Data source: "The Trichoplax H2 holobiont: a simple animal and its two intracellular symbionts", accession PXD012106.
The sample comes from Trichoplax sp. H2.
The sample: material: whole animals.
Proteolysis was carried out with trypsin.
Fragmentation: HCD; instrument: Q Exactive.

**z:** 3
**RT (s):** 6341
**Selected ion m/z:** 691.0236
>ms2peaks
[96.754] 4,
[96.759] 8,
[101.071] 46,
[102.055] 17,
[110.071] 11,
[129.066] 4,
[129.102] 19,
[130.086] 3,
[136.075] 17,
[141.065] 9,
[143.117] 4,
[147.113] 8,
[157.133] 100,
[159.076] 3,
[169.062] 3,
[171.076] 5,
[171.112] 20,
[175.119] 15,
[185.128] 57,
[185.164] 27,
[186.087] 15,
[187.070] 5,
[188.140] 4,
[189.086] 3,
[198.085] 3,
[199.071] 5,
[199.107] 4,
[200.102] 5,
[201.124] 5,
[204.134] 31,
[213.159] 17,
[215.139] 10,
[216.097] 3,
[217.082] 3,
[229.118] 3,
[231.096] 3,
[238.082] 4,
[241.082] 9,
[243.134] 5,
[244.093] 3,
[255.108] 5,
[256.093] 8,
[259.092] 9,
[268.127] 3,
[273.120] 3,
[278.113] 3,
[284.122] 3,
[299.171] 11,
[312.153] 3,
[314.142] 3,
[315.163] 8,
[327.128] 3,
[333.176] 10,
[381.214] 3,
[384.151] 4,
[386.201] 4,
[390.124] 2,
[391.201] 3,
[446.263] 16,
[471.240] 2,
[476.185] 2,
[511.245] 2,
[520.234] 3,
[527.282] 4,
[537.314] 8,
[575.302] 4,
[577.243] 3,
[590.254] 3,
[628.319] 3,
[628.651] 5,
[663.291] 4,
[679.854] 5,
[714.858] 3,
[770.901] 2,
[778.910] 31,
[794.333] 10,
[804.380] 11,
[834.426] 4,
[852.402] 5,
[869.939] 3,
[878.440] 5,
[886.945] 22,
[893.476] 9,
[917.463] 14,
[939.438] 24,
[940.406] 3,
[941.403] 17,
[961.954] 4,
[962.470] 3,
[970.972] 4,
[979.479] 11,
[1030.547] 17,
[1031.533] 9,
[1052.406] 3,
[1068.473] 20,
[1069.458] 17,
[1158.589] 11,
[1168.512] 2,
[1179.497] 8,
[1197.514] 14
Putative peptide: LGQSEPTSLQHNLEAYRK
Confidence: confident
Calculated monoisotopic mass: 2070.0494 Da
Cleavages seen: 11 of 17
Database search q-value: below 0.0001
Protein match: Transketolase (TRIADDRAFT_37809, B3S0U4)
Position in protein: 188-205
Peak identities:
- immonium Q, 101.071
- immonium E, 102.055
- immonium H, 110.071
- y1-H2O, 129.102
- y1-NH3, 130.086
- immonium Y, 136.075
- a2, 143.117
- y1, 147.113
- b2, 171.112
- internal GQS-H2O, 255.108
- internal GQS, 273.120
- b3, 299.171
- y6-H2O++, 381.214
- b4, 386.201
- internal PTSLQ, 527.282
- y4, 537.314
- y11++, 679.854
- y13++, 778.910
- y14-H2O++, 834.426
- y15-NH3++, 878.440
- y15++, 886.945
- y7, 893.476
- y17-NH3++, 970.972
- y17++, 979.479
- y8, 1030.547
- y9, 1158.589
Probably co-isolated: GGAQQFMEETER, charge 2, m/z 691.80; its peaks: y1 175.119, b3 186.087, b4 314.142, y5 663.291, y6 794.333, y7 941.403, y8 1069.458, y9 1197.514